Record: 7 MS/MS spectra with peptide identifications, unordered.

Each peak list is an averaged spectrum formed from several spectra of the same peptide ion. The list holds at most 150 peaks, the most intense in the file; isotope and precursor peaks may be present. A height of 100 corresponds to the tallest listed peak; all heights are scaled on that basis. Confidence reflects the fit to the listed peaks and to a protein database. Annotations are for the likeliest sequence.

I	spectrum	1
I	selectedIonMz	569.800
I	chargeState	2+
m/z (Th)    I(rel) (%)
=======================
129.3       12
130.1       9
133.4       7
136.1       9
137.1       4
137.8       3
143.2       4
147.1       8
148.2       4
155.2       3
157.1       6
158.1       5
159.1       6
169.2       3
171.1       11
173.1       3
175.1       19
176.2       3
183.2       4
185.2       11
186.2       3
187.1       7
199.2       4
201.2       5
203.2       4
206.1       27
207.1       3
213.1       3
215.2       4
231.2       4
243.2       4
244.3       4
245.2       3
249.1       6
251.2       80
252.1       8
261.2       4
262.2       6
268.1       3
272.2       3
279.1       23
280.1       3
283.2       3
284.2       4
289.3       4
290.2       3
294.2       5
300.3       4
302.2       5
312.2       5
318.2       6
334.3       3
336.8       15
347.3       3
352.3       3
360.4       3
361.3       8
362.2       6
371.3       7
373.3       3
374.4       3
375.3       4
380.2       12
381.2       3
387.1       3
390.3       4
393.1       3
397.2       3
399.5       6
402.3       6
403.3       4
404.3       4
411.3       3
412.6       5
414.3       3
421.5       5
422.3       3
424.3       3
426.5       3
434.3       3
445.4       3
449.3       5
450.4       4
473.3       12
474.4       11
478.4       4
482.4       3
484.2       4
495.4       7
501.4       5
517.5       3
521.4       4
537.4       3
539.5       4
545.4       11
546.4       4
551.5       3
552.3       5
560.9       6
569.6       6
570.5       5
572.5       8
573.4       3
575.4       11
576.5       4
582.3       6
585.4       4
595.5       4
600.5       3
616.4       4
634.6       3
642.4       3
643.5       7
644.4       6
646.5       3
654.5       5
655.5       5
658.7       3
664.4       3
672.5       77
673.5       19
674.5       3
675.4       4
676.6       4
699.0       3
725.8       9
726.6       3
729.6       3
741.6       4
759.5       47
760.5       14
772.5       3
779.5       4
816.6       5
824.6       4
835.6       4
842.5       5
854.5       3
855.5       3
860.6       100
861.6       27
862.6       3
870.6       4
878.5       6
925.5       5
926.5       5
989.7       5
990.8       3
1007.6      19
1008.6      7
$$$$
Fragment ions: 175.1 y1; 262.2 y2; 361.3 y3; 474.4 y4; 575.4 y5; 672.5 y6; 336.8 y6^2; 759.5 y7; 860.6 y8; 1007.6 y9; 279.1 b2; 380.2 b3; 842.5 y8-H2O; 261.2 b2-H2O; 449.3 b4-H2O; 251.2 a2; 352.3 a3; 381.2 b3+i; 576.5 y5+i; 673.5 y6+i; 760.5 y7+i; 861.6 y8+i; 1008.6 y9+i
First choice: MFTSPTIVSR
Estimated confidence: 99%
PTMs: none
Share of listed intensity explained: 46%
Cleavages seen: 9 of 9

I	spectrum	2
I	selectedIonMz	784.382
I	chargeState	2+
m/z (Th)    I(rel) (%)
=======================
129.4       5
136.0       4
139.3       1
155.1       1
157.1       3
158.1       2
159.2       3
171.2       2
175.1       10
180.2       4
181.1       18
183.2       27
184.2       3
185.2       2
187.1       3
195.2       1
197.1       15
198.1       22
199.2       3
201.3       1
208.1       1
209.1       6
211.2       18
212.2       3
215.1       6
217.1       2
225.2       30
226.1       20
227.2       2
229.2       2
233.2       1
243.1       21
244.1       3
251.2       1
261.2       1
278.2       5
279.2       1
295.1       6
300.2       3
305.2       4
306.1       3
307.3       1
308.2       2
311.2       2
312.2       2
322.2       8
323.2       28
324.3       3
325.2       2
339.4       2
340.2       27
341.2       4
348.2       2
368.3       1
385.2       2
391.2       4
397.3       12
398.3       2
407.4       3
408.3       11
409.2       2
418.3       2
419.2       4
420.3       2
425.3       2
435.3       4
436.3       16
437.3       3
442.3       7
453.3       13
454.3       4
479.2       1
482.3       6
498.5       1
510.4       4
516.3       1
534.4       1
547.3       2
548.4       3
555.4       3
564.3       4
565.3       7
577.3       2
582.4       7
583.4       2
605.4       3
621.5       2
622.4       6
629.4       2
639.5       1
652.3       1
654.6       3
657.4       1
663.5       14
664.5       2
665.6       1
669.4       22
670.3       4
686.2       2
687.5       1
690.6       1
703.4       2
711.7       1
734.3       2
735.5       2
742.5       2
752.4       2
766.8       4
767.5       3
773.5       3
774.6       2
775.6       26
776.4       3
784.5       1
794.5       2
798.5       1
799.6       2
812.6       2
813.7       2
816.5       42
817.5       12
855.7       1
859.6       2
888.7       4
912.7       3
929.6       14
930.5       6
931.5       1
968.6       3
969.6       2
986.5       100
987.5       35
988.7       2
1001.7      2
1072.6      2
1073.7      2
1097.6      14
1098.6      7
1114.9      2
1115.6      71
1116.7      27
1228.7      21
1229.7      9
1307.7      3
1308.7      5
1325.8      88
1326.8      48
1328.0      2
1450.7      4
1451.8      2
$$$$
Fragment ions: 175.1 y1; 669.4 y5; 816.5 y6; 929.6 y7; 986.5 y8; 1115.6 y9; 1228.7 y10; 1325.8 y11; 663.5 y11^2; 243.1 b2; 340.2 b3; 157.1 y1-H2O; 305.2 y2-NH3; 1307.7 y11-H2O; 1308.7 y11-NH3; 225.2 b2-H2O; 323.2 b3-NH3; 622.4 b6-NH3; 215.1 a2; 312.2 a3; 425.3 a4; 436.3 b4-NH3 or y3-NH3; 453.3 y3 or b4; 1097.6 b10-H2O or y9-H2O; 775.6 precursor-H2O^2; 670.3 y5+i; 817.5 y6+i; 930.5 y7+i; 987.5 y8+i; 1116.7 y9+i; 1326.8 y11+i
First choice: QNPLEGLFSEMFR
Estimated confidence: 99%
PTMs: none
Share of listed intensity explained: 62%
Cleavages seen: 8 of 12

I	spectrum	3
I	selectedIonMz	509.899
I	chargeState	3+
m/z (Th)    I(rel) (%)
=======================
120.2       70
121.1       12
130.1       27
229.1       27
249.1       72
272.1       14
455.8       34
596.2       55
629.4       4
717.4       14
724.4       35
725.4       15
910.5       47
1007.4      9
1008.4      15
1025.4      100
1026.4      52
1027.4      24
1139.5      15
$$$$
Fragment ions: 596.2 y4; 724.4 y5; 910.5 y7; 455.8 y7^2; 1025.4 y8; 130.1 y1-NH3; 1007.4 y8-H2O; 1008.4 y8-NH3; 120.2 imm(F); 725.4 y5+i; 1026.4 y8+i
First choice: LEFLDADKC[Carbamidomethyl]EC[Carbamidomethyl]K
Estimated confidence: 90%
PTMs: carbamidomethylation on C9 and carbamidomethylation on C11
Share of listed intensity explained: 71%
Cleavages seen: 4 of 11

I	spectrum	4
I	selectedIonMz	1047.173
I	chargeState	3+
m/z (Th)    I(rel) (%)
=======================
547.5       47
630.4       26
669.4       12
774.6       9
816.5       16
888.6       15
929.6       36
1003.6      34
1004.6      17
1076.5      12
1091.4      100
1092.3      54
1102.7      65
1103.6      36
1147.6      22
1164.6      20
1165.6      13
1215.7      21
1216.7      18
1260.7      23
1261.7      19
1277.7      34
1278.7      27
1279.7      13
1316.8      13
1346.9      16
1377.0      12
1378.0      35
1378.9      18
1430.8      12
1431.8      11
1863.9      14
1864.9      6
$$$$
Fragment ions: 888.6 y9; 1003.6 y10; 1102.7 y11; 1215.7 y12; 1316.8 y13; 1430.8 y14; 547.5 b9^2; 1164.6 b10; 1277.7 b11; 669.4 b6-NH3; 816.5 b7-NH3; 929.6 b8-NH3; 1076.5 b9-NH3; 1147.6 b10-NH3; 1260.7 b11-NH3; 630.4 b11-H2O^2; 1004.6 y10+i; 1103.6 y11+i; 1165.6 b10+i; 1216.7 y12+i; 1261.7 b11-NH3+i; 1278.7 b11+i; 1431.8 y14+i
First choice: QAYAHDFIM[Oxidation]ALPDGYNTIVDDALLSGGQK
Estimated confidence: 90%
PTMs: oxidation on M9
Share of listed intensity explained: 67%
Cleavages seen: 9 of 28

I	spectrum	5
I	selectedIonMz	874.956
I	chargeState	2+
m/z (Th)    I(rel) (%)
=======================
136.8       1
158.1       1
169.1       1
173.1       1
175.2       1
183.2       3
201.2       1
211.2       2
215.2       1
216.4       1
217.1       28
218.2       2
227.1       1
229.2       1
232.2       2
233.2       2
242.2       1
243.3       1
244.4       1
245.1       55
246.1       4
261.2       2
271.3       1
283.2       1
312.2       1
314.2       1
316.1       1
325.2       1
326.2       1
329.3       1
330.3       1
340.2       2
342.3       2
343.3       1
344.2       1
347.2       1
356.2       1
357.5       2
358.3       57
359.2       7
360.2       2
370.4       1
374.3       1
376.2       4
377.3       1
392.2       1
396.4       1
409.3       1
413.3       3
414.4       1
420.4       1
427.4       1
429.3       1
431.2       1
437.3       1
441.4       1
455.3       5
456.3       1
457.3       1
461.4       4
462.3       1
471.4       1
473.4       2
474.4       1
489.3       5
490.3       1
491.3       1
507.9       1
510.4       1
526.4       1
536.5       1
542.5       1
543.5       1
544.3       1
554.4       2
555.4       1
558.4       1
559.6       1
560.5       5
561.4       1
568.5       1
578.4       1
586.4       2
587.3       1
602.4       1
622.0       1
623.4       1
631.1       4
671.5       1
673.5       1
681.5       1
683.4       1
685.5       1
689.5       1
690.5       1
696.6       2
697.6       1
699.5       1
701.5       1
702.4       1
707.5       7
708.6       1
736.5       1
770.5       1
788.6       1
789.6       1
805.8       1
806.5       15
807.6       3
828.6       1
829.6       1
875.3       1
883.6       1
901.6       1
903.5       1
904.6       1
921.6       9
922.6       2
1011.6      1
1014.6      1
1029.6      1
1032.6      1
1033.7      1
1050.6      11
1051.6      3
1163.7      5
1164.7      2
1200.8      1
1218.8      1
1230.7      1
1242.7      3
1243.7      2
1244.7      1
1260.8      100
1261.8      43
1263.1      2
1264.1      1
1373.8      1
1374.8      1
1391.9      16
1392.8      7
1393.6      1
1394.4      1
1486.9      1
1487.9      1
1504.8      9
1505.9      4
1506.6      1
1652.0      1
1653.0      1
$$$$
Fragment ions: 560.5 y5; 707.5 y6; 806.5 y7; 921.6 y8; 1050.6 y9; 1163.7 y10; 1260.8 y11; 631.1 y11^2; 1391.9 y12; 696.6 y12^2; 1504.8 y13; 245.1 b2; 358.3 b3; 489.3 b4; 455.3 y4-H2O; 1242.7 y11-H2O; 340.2 b3-H2O; 217.1 a2; 359.2 b3+i; 490.3 b4+i; 561.4 y5+i; 708.6 y6+i; 807.6 y7+i; 922.6 y8+i; 1051.6 y9+i; 1164.7 y10+i; 1261.8 y11+i; 1392.8 y12+i; 1505.9 y13+i
First choice: PFLMPIEDVFSIQGR
Estimated confidence: 99%
PTMs: none
Share of listed intensity explained: 81%
Cleavages seen: 9 of 14

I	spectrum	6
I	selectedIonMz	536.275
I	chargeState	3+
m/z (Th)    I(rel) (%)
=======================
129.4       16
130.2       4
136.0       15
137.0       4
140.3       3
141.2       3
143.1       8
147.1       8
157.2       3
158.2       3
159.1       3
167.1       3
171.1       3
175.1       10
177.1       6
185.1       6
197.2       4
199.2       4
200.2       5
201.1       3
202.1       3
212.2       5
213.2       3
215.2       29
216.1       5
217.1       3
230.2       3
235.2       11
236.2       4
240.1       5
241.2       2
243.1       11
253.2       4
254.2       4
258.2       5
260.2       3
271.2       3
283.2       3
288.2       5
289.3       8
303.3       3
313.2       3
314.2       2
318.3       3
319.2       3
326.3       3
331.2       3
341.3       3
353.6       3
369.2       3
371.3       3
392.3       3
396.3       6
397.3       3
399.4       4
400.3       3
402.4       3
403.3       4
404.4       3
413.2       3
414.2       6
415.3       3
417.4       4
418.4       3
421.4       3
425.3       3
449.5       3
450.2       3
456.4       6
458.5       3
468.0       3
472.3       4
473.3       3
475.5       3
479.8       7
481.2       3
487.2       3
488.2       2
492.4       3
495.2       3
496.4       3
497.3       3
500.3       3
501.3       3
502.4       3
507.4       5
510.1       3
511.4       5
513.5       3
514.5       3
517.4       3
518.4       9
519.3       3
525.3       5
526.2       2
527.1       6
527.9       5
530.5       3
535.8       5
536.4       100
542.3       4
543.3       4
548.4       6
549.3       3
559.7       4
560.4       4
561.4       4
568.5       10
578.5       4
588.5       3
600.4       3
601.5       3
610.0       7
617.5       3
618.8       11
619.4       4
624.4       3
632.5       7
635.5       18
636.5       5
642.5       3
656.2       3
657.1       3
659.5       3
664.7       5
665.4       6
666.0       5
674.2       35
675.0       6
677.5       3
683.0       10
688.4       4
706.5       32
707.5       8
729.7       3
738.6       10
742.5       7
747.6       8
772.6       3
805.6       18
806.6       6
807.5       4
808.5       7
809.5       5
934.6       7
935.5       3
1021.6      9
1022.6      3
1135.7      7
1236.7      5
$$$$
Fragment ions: 147.1 y1; 403.3 y3; 805.6 y7; 934.6 y8; 468.0 y8^2; 1021.6 y9; 511.4 y9^2; 1135.7 y10; 568.5 y10^2; 1236.7 y11; 618.8 y11^2; 683.0 y12^2; 747.6 y13^2; 243.1 b2; 371.3 b3; 472.3 b4; 458.5 b8^2; 130.2 y1-NH3; 258.2 y2-NH3; 215.2 a2; 530.5 precursor-H2O^3; 806.6 y7+i; 935.5 y8+i; 1022.6 y9+i
First choice: LEQTNSEIASMQKK
Estimated confidence: 99%
PTMs: none
Share of listed intensity explained: 20%
Cleavages seen: 10 of 13

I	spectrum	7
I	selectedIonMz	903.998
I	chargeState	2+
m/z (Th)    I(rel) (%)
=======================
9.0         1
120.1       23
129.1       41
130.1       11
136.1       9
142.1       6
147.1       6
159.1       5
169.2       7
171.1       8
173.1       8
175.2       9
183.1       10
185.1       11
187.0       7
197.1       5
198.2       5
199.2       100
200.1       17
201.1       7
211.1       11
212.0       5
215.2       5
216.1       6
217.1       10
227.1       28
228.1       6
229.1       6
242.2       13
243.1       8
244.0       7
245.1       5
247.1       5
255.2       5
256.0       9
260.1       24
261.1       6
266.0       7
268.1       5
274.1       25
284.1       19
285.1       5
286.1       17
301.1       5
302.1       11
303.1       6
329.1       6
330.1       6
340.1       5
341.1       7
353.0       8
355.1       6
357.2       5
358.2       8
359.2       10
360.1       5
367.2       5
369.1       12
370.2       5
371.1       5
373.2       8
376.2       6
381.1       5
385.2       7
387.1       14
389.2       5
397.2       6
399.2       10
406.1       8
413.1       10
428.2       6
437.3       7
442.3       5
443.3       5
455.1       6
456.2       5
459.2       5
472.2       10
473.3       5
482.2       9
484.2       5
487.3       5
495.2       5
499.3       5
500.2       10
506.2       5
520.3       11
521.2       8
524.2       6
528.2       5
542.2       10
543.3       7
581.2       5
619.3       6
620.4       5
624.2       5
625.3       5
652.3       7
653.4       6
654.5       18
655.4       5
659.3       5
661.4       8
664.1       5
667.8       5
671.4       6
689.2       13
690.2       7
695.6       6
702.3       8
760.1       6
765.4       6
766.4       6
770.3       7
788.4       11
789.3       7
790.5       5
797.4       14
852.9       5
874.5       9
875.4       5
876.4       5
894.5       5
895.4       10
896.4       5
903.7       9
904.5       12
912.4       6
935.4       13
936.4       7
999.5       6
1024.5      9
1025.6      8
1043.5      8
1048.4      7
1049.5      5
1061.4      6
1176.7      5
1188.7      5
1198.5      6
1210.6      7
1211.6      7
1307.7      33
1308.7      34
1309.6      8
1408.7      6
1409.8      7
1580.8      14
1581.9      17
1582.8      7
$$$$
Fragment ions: 260.1 y2; 373.2 y3; 520.3 y4; 619.3 y5; 766.4 y6; 1024.5 y8; 1210.6 y10; 1307.7 y11; 654.5 y11^2; 1408.7 y12; 1580.8 y14; 227.1 b2; 284.1 b3; 399.2 b4; 500.2 b5; 912.4 b9; 1188.7 b11; 242.2 y2-H2O; 381.1 b4-H2O; 482.2 b5-H2O; 765.4 b8-H2O; 894.5 b9-H2O; 199.2 a2; 472.2 a5; 120.1 imm(F); 1409.8 y12+i; 1581.9 y14+i
First choice: LIGDTPSVEEFVFLKL
Estimated confidence: 99%
PTMs: none
Share of listed intensity explained: 31%
Cleavages seen: 12 of 15

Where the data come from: The sample analysed here came from Zea mays. The fragmentation method was HCD. Fragment tolerance: 0.5 m/z.